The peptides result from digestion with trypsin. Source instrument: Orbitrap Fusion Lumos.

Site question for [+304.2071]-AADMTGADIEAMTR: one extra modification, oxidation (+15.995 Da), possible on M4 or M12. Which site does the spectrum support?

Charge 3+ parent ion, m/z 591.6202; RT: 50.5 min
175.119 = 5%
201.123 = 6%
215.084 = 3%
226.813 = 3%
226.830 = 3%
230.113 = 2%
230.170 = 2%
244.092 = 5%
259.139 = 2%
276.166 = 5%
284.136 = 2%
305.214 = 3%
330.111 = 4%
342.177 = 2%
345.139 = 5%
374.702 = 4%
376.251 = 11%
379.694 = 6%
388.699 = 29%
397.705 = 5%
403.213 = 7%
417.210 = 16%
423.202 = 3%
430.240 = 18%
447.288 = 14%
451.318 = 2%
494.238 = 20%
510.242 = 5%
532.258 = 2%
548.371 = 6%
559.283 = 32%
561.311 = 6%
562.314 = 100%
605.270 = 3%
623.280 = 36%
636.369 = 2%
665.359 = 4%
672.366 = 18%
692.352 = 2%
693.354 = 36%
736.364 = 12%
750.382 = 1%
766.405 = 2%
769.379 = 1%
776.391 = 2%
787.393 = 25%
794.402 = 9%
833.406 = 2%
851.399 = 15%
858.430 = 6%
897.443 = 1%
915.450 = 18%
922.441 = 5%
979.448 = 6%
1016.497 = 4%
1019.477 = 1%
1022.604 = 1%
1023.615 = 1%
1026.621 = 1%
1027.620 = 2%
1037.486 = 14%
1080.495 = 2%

The site of modification is M12; the peptide is [+304.2071]-AADMTGADIEAM[+15.9949]TR. ion(s): y4 at 494.238, y5 at 623.280 and b4 at 693.354 | fits: M12 | does not fit: M4.

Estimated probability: 99%
What each peak is: b3 562.31, y5 623.28, b4 693.35, y5-CH4SO 559.28, y7-CH4SO 787.39, y4 494.24, y9-CH4SO 915.45, y6-CH4SO 672.37, y4-CH4SO 430.24, y7 851.40, b2 447.29, b8 1037.49, y6 736.36, b1 376.25, b5 794.40, y8-CH4SO 858.43, y9 979.45, internal TGAD 345.14, internal GAD 244.09, y1 175.12, y2 276.17, a4 665.36, y10-CH4SO 1016.50, tag ion 305.21, y3 423.20, y5-H2O 605.27, y2-NH3 259.14, a5 766.41, b6-H2O 833.41, internal TGA 230.11, b5-H2O 776.39, y10 1080.50, b8-H2O 1019.48